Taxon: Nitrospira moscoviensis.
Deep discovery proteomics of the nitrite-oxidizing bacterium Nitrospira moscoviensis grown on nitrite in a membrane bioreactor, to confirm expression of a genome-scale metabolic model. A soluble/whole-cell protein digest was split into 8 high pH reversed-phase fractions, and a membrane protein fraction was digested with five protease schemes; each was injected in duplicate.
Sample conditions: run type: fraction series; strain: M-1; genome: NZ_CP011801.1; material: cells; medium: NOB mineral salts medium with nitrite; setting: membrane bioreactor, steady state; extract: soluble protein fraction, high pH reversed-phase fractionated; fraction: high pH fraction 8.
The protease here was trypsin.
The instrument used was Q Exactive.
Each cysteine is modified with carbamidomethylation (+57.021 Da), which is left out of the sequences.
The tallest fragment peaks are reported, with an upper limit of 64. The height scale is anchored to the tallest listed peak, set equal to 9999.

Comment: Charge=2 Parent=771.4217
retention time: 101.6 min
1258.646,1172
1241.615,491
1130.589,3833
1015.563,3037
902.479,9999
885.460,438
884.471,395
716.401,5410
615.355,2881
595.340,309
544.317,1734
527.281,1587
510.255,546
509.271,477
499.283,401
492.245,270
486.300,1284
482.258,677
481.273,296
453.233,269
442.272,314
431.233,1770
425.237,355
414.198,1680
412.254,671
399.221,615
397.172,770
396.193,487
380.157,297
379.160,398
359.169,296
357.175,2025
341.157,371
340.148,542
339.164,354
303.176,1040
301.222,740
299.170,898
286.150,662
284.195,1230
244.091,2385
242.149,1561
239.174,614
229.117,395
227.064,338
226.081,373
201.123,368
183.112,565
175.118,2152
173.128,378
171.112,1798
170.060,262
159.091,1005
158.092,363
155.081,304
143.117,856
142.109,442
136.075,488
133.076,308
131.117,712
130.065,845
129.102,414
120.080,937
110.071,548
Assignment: LGLQDIWTAIQQR, probability 99%
Elemental formula: C69H112N20O20 | Calculated monoisotopic mass: 1540.8362 Da | Precursor mass error: -4.8 ppm | Source protein: Nucleotidyltransferase (NITMOv2_2600, A0A0K2GDI5) | Organism: Nitrospira moscoviensis | Precursor neutral mass: 1540.829 Da | Residues whose order the peaks leave open: L1-G2
Assignments: a2+ = 143.117, y1-NH3+ = 158.092, W immonium = 159.091, b2+ = 171.112, y1+ = 175.118, int DI-CO = 201.123, int DI = 229.117, int LQ = 242.149, int QD = 244.091, b3+ = 284.195, y2-NH3+ = 286.150, int GLQ = 299.170, y2+ = 303.176, int WTA-H2O = 341.157, int LQD = 357.175, int WTA = 359.169, b4+ = 412.254, int GLQD = 414.198, y3+ = 431.233, y8-H2O++ = 499.283, b5-H2O+ = 509.271, b5-NH3+ = 510.255, b5+ = 527.281, y4+ = 544.317, y5+ = 615.355, y6+ = 716.401, y7-H2O+ = 884.471, y7-NH3+ = 885.460, y7+ = 902.479, y8+ = 1015.563, y9+ = 1130.589, y10-NH3+ = 1241.615, y10+ = 1258.646